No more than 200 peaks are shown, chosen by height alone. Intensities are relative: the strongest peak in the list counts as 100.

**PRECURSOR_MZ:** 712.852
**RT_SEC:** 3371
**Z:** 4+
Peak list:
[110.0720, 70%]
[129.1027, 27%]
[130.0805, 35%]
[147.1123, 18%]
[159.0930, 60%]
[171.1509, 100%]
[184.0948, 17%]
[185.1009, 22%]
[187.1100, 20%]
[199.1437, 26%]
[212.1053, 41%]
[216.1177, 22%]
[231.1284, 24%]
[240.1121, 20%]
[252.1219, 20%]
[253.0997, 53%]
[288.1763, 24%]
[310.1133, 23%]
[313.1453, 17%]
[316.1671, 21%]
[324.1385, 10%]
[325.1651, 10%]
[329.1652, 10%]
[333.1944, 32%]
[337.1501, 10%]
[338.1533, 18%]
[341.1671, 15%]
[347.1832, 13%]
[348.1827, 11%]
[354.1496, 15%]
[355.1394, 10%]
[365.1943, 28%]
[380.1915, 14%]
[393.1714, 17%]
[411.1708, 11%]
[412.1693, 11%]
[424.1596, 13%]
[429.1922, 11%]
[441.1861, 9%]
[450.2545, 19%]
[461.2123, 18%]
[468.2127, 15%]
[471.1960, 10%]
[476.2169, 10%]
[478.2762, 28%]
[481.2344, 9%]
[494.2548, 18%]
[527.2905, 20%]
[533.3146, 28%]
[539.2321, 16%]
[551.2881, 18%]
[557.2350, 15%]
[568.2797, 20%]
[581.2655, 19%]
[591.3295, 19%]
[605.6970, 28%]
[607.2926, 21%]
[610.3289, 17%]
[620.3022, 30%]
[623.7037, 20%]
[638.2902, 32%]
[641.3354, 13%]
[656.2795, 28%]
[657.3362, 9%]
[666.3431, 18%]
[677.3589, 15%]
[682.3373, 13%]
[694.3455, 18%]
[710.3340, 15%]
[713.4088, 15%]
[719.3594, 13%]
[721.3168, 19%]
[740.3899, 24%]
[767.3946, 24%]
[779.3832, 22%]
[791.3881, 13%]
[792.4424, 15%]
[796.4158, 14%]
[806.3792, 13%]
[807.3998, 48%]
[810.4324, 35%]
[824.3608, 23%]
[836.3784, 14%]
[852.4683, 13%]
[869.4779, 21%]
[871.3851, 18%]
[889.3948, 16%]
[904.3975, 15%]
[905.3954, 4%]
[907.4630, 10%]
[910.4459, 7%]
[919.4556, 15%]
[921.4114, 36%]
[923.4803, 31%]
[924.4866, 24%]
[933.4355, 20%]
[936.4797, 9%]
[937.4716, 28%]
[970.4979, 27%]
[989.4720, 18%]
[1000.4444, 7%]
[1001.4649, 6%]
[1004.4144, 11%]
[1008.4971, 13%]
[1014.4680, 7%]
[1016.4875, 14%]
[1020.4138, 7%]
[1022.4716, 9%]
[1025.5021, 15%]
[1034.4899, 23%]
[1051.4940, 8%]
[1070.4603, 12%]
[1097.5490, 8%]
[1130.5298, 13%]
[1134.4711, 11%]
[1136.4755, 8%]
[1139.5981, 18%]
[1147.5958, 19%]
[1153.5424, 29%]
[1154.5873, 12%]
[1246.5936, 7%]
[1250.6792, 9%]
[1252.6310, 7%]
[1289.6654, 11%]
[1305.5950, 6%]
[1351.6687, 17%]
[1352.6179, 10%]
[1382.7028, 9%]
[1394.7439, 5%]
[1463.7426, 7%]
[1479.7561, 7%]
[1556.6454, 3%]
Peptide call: VVSKHDTSTNANDPNESELHNLLWK (90%)
Chemical formula: C122H190N36O43
Calculated mass: 2847.3787 Da
Explained intensity: 26%
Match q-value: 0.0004
Protein's organism: Corynebacterium glutamicum
Order not fixed by the main ion series: S3-D6, S8-D13, N15-E16, S17-L23
Ion assignments: 110.0720 is H immonium, 129.1027 is y1-H2O, 147.1123 is y1, 159.0930 is W immonium, 171.1509 is a2, 199.1437 is b2, 316.1671 is y2-NH3, 325.1651 is b6-NH3++, 333.1944 is y2, 365.1943 is int(LHN), 380.1915 is int(ELH), 478.2762 is int(LHNL), 533.3146 is b5-H2O, 666.3431 is b6, 740.3899 is y12++, 767.3946 is b7, 937.4716 is b9-H2O, 989.4720 is y17-NH3++, 1051.4940 is b10-H2O, 1139.5981 is y9, 1351.6687 is b24++, 1352.6179 is b13-NH3, 1382.7028 is y11, 1479.7561 is y12

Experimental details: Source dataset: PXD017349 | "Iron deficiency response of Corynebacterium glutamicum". The sample was sourced from Corynebacterium glutamicum ATCC 13032. Cells disrupted by bead beating; soluble proteins digested in solution with trypsin; ultrafiltered through a 10 kDa filter; nanoLC-MS/MS shotgun (DDA) and SWATH-MS on a TripleTOF 6600. The protein sample was treated with trypsin for digestion. Mass spectrometer: TripleTOF 6600.